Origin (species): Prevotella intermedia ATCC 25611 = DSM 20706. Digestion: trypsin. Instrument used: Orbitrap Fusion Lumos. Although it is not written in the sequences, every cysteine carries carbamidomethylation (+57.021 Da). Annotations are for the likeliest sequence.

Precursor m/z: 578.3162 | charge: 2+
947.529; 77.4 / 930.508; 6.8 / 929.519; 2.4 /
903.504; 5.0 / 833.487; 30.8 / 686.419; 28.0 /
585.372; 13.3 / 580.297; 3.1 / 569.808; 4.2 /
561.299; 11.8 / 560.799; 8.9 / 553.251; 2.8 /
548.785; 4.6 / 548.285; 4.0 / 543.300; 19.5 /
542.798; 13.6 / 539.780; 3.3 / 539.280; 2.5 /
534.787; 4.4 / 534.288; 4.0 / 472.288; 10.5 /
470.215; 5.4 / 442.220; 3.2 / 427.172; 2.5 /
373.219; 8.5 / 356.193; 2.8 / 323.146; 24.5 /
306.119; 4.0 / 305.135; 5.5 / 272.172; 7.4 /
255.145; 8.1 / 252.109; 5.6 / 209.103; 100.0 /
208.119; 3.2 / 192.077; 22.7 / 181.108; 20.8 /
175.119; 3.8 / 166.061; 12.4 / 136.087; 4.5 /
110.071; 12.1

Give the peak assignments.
{"y1 +R": 175.12, "y2 +P": 272.17, "y3 +T": 373.22, "y4 +V": 472.29, "y5 +I": 585.37, "y6 +T": 686.42, "y7 +F": 833.49, "y8 +N": 947.53, "y9²⁺ +H": 542.80, "b2 +AH": 209.10, "b3 +N": 323.15, "b4 +F": 470.22, "y2-NH3": 255.15, "y3-NH3": 356.19, "y8-H2O": 929.52, "y8-NH3": 930.51, "y9-NH3²⁺": 534.29, "b3-H2O": 305.14, "b3-NH3": 306.12, "b5-H2O": 553.25, "a2": 181.11, "a4": 442.22, "precursor-NH3²⁺": 569.81, "internal HN": 252.11, "Imm-H": 110.07, "y9-NH3²⁺ iso1": 534.79}

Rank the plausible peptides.
AHNFTIVTPR
Reliability: 99%

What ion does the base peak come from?
Identity of m/z 209.103: b2 - the first 2 residues (AH), charge 1+.

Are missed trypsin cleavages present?
Count: 0.